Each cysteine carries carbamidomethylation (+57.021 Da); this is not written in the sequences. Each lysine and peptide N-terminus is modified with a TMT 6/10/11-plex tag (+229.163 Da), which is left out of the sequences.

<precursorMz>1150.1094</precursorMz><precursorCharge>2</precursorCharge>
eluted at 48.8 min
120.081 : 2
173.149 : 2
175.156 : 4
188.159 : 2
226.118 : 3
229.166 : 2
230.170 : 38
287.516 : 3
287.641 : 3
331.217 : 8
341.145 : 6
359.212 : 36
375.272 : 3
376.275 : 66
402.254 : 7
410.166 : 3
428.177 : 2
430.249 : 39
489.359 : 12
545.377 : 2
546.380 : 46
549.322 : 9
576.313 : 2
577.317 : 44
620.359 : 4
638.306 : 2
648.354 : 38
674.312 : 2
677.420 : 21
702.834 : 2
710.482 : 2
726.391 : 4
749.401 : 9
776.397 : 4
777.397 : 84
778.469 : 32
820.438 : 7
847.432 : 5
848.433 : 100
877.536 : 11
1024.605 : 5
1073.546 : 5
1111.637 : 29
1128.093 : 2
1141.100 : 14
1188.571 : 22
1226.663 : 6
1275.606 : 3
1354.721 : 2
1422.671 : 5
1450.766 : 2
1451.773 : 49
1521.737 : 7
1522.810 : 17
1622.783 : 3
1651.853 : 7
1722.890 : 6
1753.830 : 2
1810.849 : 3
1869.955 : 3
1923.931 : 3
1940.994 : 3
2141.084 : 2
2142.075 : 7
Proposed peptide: EAFAEAPQDSFVTMGIK (confident)
Formula: C98[13C]8H165N21[15N]2O31S | Monoisotopic mass: 2298.1972 Da | Error: +3.1 ppm | Matched intensity: 94% | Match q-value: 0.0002 | From protein: DUF4198 domain-containing protein (DQK91_18590, A0A6P1ZCS2) | Observed mass: 2298.204 Da | Residues the ladder does not order: none
Matched peaks: imm F (120.081); int PQ (226.118); whole tag (230.170); a_1+ (331.217); int PQD (341.145); b_1+ (359.212); y_1+ (376.275); a_2+ (402.254); int PQDS (428.177); b_2+ (430.249); y_2+ (489.359); y_3+ (546.380); a_3+ (549.322); b_3+ (577.317); a_4+ (620.359); b_4+ (648.354); int PQDSFV (674.312); y_4+ (677.420); y_11++ (726.391); a_5+ (749.401); b_5+ (777.397); y_5+ (778.469); a_6+ (820.438); b_6+ (848.433); y_6+ (877.536); y_7+ (1024.605); b_8+ (1073.546); y_8+ (1111.637); parent-H2O++ (1141.100); b_9+ (1188.571); y_9+ (1226.663); b_10+ (1275.606); y_10+ (1354.721); b_11+ (1422.671); y_11+ (1451.773); b_12+ (1521.737); y_12+ (1522.810); b_13+ (1622.783); y_13+ (1651.853); y_14+ (1722.890); b_14+ (1753.830); b_15+ (1810.849); y_15+ (1869.955); b_16+ (1923.931); y_16+ (1940.994)

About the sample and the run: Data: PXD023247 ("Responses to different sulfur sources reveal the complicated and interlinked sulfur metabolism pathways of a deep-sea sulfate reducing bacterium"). The analysed material came from Oceanidesulfovibrio marinus. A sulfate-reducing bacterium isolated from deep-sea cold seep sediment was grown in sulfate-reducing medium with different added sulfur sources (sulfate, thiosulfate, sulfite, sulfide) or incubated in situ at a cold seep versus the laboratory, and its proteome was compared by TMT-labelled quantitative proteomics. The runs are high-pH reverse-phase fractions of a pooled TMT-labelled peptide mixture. Experimental condition: run type: fraction series; strain: CS1; material: cells. Enzymatic digestion was performed using trypsin. Run on Q Exactive Plus, fragmented with HCD.